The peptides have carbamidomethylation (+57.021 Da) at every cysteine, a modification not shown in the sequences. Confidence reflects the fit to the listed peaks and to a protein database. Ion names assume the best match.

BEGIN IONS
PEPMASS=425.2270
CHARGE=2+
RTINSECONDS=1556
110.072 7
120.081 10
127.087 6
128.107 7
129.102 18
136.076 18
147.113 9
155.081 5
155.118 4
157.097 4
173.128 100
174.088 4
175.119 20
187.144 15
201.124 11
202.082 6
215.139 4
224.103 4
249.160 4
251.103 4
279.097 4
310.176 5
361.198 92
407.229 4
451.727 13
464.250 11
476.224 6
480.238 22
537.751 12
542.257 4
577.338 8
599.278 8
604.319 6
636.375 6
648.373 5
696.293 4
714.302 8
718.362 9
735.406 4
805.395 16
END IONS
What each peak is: y1-18 at 129.102, immonium Y at 136.076, y4 at 464.250, y1 at 147.113, y5 at 577.338, b2 at 202.082, y6 at 648.373, y2 at 310.176, a2 at 174.088, y3 at 407.229, y7 at 735.406
Peptide matches:
1. NSALGPYK (fairly confident)
Explained intensity: 18% | Bonds covered: 7 of 7 | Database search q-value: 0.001 | Organism: Phaffia rhodozyma | Termini: one end was not made by the enzyme | Order not fixed by the main ion series: none

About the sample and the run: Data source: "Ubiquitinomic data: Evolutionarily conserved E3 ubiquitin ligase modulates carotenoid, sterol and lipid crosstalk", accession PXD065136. The specimen is from Phaffia rhodozyma. The sample: strain: CBS 6938; genotype: wild type; material: cells; time: 12 h culture; extract: K-ε-GG ubiquitin remnant peptide enrichment. Cleaved with trypsin. Acquisition details: instrument Q Exactive HF-X, fragmentation HCD.